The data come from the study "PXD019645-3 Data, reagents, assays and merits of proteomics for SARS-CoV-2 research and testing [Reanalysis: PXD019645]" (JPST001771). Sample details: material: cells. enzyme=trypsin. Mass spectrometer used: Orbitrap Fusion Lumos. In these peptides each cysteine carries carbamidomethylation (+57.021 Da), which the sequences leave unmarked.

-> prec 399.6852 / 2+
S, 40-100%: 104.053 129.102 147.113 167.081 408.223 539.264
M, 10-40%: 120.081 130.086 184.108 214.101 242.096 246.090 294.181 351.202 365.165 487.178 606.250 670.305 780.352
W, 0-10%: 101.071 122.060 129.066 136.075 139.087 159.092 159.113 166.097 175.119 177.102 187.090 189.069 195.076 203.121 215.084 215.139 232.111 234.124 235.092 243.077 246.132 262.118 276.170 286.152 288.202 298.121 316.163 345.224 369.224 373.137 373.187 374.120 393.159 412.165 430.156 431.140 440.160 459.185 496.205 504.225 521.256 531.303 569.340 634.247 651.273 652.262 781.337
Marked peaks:
- y1 +K, 147.113
- y2 +F, 294.181
- y3 +G, 351.202
- y4 +G, 408.223
- y5 +M, 539.264
- y6 +M, 670.305
- b6, 652.262
- y1-H2O, 129.102
- y1-NH3, 130.086
- y2-H2O, 276.170
- b2-H2O, 242.096
- b2-NH3, 243.077
- b3-H2O, 373.137
- b3-NH3, 374.120
- b4-H2O, 430.156
- b4-NH3, 431.140
- b5-H2O, 487.178
- b6-H2O, 634.247
- a1, 101.071
- a2, 232.111
- int MG, 189.069
- int MGG, 246.090
- int GGF, 262.118
- int MGGF, 393.159
- Imm-M, 104.053
- Imm-F, 120.081
Proposed sequence: QMMGGFK
Probability: 0.99
Close rivals: none
Modifications: none | Theoretical neutral mass: 797.3564 Da | Precursor error: -0.7 ppm | Intensity explained: 67% | Bond coverage: 6 of 6 | Measured neutral mass: 797.356 Da